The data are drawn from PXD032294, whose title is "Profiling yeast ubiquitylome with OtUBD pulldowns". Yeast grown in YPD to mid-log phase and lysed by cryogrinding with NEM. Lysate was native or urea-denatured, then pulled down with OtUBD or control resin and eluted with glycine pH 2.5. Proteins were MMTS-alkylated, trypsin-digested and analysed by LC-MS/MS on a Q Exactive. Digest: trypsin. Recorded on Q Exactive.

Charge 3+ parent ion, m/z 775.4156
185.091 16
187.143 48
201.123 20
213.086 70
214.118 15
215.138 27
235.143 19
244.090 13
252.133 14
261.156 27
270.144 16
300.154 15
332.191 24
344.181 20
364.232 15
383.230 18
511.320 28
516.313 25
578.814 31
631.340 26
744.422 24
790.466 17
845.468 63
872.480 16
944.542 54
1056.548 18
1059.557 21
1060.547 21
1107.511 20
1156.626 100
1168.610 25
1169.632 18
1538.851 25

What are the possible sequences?
* VNSDELKPTALPDVTLDAIANK 99%

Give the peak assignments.
261.156 = y2; 332.191 = y3; 516.313 = y5; 631.340 = y6; 744.422 = y7; 845.468 = y8; 944.542 = y9; 1059.557 = y10; 1156.626 = y11; 578.814 = y11++; 1538.851 = y15; 214.118 = b2; 1168.610 = b11; 185.091 = internal-PD-CO; 187.143 = internal-TL-CO; 201.123 = internal-VT; 213.086 = internal-PD; 215.138 = internal-TL; 252.133 = internal-PTA-H2O; 270.144 = internal-PTA; 300.154 = internal-LDA; 383.230 = internal-PTAL

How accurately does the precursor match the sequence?
Expected m/z 775.4163; deviation -0.9 ppm.